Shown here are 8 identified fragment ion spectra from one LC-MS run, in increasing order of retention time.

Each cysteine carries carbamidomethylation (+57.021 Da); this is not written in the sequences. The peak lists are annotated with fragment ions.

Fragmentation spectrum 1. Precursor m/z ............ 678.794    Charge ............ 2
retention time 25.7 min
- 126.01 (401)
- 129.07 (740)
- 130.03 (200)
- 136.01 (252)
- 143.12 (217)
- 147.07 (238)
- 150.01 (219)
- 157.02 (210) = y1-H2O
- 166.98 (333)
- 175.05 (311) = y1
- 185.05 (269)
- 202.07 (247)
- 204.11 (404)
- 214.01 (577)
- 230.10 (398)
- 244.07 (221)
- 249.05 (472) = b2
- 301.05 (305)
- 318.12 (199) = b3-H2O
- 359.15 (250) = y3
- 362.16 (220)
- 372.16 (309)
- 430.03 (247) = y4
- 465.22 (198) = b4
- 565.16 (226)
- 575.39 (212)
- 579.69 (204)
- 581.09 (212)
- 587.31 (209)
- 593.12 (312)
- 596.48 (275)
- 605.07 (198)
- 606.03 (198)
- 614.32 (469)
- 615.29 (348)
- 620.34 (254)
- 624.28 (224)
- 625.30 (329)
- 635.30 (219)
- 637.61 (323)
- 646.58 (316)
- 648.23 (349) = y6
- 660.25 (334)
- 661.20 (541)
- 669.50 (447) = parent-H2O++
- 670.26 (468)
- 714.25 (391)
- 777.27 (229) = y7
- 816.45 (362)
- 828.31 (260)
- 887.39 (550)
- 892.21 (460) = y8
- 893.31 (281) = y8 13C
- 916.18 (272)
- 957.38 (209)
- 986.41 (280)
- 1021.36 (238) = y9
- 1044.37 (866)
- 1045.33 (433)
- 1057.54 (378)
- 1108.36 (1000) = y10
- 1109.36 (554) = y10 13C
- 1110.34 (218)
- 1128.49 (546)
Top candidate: TM(ox)SEDEM(ox)AAAIR - 0.99

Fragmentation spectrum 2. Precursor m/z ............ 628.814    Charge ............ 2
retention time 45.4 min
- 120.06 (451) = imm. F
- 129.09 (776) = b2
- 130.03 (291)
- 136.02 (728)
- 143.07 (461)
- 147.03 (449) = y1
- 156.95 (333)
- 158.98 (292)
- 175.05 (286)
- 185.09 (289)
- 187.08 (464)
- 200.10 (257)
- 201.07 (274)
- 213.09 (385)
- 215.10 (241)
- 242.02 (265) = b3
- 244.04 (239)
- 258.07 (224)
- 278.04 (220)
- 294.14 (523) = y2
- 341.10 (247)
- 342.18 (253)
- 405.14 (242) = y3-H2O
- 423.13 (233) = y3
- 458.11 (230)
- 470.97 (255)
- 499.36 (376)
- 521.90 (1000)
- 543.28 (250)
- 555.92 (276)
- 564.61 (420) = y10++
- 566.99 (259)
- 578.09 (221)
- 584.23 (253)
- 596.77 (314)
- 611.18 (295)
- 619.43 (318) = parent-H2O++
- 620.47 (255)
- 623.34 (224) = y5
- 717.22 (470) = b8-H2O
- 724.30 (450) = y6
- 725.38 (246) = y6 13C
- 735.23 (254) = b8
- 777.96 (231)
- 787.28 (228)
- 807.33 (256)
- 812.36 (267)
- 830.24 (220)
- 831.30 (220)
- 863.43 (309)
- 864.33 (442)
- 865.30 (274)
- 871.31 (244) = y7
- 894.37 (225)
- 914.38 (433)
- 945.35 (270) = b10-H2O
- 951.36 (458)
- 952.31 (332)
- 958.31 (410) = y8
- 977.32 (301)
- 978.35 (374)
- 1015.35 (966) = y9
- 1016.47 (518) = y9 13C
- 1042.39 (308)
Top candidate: AGLGSM(ox)TTVEFK - 0.99

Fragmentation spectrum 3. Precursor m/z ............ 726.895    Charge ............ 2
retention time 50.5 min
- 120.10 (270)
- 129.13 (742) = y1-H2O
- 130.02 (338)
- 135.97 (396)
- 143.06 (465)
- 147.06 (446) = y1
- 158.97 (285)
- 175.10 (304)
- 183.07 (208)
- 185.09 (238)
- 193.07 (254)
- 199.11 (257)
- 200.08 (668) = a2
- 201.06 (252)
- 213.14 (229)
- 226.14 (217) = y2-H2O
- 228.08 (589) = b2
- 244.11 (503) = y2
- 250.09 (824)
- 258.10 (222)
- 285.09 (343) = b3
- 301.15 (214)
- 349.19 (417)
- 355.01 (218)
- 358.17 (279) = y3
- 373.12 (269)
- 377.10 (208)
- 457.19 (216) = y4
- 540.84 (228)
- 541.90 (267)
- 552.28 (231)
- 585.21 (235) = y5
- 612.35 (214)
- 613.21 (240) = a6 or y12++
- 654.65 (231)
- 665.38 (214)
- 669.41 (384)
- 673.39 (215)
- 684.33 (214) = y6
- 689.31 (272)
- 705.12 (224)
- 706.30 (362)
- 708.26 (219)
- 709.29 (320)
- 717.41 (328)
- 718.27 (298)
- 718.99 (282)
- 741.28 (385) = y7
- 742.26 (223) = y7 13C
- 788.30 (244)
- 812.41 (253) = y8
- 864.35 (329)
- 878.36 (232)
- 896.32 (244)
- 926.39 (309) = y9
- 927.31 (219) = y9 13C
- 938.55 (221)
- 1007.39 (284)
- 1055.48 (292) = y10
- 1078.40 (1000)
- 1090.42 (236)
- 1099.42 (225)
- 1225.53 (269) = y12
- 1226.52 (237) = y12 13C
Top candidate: NLGLENAGVQVNPK - 0.99

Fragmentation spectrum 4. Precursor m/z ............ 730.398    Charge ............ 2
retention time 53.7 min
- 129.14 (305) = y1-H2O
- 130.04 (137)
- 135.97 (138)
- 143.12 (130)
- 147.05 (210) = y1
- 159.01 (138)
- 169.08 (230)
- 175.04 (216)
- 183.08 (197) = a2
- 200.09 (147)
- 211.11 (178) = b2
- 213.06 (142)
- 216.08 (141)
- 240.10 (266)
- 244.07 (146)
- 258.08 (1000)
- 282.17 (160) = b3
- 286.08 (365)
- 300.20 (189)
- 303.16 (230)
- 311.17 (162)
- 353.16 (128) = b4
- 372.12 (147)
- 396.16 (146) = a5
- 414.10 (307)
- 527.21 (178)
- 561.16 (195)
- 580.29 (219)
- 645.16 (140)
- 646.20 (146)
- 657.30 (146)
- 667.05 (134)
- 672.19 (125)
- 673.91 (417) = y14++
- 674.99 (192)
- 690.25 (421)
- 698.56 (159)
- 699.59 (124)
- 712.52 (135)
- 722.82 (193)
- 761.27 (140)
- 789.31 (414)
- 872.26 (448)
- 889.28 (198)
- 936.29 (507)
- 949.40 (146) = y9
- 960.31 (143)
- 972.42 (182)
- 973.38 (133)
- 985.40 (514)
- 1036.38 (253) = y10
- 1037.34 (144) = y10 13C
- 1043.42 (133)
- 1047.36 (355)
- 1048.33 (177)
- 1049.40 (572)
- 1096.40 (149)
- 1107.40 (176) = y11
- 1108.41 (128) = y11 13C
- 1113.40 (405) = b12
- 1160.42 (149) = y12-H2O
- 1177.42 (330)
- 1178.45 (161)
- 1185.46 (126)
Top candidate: LPAAASGDM(ox)VLATVK - 0.90

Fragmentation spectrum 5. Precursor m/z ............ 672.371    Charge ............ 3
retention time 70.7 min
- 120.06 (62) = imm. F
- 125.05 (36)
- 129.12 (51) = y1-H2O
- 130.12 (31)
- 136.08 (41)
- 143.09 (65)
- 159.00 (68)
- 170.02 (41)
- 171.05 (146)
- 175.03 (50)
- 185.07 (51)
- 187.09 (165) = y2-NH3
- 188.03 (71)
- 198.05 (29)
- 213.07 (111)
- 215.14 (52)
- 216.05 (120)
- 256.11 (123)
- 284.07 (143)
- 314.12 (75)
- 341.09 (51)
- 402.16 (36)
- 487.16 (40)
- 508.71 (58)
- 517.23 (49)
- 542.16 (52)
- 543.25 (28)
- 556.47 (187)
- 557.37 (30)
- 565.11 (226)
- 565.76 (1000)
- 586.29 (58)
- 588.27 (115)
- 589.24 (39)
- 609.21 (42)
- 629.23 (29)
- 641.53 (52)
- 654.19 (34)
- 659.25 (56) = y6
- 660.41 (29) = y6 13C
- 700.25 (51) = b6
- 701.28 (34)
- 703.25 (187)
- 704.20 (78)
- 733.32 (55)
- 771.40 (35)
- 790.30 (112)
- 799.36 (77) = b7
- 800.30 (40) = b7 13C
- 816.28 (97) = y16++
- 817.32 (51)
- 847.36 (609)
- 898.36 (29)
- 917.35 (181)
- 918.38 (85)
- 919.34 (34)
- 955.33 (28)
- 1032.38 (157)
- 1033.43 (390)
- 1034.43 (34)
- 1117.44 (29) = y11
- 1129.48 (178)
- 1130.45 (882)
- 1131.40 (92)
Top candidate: DRIPFAVVGSNTVLEVNGK - 0.90

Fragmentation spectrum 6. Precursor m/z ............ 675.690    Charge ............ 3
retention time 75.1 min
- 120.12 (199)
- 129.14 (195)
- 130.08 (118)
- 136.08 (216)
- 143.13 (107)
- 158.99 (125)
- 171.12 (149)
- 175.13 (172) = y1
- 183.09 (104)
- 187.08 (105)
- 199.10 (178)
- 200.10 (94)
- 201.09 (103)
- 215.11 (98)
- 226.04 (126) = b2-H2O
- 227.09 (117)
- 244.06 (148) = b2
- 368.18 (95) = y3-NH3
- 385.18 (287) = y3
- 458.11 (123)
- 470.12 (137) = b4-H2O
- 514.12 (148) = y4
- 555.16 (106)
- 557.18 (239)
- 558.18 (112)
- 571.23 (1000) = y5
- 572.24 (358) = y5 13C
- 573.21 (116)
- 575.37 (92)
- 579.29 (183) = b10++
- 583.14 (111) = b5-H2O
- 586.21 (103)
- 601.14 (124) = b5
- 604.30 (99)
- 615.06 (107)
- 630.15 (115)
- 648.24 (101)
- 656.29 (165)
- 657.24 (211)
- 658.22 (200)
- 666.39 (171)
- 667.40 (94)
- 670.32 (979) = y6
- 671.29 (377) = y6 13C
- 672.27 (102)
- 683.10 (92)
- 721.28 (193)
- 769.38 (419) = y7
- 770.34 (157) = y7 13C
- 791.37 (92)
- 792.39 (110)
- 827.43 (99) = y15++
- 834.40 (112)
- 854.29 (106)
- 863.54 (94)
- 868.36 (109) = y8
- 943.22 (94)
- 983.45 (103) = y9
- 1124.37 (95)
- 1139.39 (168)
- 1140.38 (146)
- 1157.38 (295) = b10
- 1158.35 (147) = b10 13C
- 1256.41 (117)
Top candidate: ENEDIVKDVDVVVGEPLR - 0.99

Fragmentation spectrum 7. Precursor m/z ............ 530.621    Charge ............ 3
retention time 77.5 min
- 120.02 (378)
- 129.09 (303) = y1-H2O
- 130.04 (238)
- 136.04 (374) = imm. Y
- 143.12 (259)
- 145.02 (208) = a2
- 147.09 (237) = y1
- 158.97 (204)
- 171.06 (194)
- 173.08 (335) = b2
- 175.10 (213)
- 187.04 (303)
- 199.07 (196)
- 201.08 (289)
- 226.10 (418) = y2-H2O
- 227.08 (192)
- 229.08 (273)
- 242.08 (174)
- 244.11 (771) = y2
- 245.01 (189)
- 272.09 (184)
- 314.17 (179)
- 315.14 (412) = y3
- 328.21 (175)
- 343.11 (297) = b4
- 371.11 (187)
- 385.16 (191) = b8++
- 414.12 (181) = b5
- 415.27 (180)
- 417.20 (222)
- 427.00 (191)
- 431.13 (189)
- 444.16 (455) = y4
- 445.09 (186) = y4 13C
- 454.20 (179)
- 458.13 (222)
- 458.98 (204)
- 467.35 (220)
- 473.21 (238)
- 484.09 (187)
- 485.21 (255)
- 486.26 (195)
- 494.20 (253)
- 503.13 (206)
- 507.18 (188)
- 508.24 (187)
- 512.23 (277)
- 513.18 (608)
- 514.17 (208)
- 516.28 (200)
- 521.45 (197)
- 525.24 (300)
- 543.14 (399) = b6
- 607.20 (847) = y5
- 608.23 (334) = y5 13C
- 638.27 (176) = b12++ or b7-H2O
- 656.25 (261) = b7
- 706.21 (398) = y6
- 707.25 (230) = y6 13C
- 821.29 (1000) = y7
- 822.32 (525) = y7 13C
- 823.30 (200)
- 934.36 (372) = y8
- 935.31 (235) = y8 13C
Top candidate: ATAVAEILDVYEAPK - 0.99

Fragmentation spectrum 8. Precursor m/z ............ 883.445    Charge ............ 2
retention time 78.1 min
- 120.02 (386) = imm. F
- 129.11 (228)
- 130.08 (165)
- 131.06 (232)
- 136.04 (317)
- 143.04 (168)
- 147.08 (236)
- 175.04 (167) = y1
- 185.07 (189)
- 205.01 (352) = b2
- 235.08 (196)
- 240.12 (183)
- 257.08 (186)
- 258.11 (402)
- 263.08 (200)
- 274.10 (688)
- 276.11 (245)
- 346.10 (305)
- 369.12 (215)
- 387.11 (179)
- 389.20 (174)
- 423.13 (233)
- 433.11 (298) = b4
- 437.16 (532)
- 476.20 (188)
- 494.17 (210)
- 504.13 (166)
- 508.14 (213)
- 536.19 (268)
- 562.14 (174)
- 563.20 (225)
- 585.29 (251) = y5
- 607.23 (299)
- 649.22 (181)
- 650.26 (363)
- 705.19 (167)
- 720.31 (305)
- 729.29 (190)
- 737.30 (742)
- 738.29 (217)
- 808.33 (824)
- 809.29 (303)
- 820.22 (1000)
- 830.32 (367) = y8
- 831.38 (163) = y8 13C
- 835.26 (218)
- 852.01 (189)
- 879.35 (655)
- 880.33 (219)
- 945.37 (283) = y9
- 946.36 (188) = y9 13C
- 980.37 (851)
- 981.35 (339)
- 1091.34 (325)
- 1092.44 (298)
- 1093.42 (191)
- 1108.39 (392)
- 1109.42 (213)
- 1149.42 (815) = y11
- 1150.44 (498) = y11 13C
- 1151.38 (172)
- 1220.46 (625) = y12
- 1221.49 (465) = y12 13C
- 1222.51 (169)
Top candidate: GM(ox)LDIAGFDSSAPSIIR - 0.90

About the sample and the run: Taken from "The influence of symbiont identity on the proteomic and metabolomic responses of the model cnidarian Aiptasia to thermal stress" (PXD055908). The sample was sourced from Exaiptasia diaphana. The study asks how the identity of the dinoflagellate symbiont (native Breviolum minutum versus non-native Symbiodinium microadriaticum or Durusdinium trenchii) shapes the host proteome and metabolome response of the anemone Aiptasia to heat stress. Inoculated anemones were kept at control temperature or ramped to 32 °C, with 5 replicate jars per symbiont and temperature, and the host fraction was analysed. Host fraction separated from symbionts by centrifugation, freeze-dried; proteins from metabolite-extraction pellet by filter-aided prep (SDC, reduction, alkylation, trypsin), C18 desalting; nanoLC C18 gradient, Orbitrap Fusion Lumos DDA top-20 HCD, ion-trap MS2. Enzymatic digestion was performed using trypsin. Spectra were recorded on Orbitrap Fusion Lumos using HCD fragmentation. Fragments were measured at unit resolution, so match them within 0.5 m/z.